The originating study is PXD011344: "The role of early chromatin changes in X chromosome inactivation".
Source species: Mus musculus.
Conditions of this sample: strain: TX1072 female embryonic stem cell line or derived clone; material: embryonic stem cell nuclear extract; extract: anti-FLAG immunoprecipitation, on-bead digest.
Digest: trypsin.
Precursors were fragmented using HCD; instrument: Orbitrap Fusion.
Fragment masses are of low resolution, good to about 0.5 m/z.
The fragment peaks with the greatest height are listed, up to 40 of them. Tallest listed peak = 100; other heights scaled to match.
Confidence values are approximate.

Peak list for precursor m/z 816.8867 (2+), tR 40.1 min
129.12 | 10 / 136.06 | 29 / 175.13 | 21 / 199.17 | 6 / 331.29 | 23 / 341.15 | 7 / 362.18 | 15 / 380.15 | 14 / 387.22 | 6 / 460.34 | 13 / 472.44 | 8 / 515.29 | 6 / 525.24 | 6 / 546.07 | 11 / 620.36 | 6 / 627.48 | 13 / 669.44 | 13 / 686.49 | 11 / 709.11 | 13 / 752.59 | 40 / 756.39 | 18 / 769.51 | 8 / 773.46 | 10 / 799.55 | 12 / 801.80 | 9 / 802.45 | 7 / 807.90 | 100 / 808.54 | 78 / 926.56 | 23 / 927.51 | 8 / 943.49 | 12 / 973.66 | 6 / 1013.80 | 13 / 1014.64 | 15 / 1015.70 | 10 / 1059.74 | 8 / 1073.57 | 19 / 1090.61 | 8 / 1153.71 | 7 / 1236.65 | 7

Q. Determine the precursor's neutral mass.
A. 1631.759 Da, which is the difference m/z − 1.00728 multiplied by 2.

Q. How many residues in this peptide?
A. Residue count: 13.

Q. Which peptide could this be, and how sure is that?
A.
* ESYYFGLSPEERR - 99%

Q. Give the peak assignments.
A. Imm-Y at 136.06; y1+ at 175.13; b2-H2O+ at 199.17; y2+ at 331.29; b3-H2O+ at 362.18; b3+ at 380.15; y6++ at 387.22; y3+ at 460.34; y8++ at 472.44; a4+ at 515.29; b4-H2O+ at 525.24; y9++ at 546.07; y10++ at 627.48; y5-NH3+ at 669.44; y5+ at 686.49; y11++ at 709.11; y12++ at 752.59; y6-NH3+ at 756.39; y6+ at 773.46; precursor-H2O++ at 807.90; y8-NH3+ at 926.56; y8-NH3+ M+1 at 927.51; y8+ at 943.49; y9-NH3+ at 1073.57; y9+ at 1090.61; y10-NH3+ at 1236.65

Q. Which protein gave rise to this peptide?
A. OTU domain-containing protein 4 (Otud4, B2RRE7), residues 435 to 447.

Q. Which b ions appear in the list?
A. b3.

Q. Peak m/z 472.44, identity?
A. m/z 472.44 = y8++; the last 8 residues (GLSPEERR), charge 2+.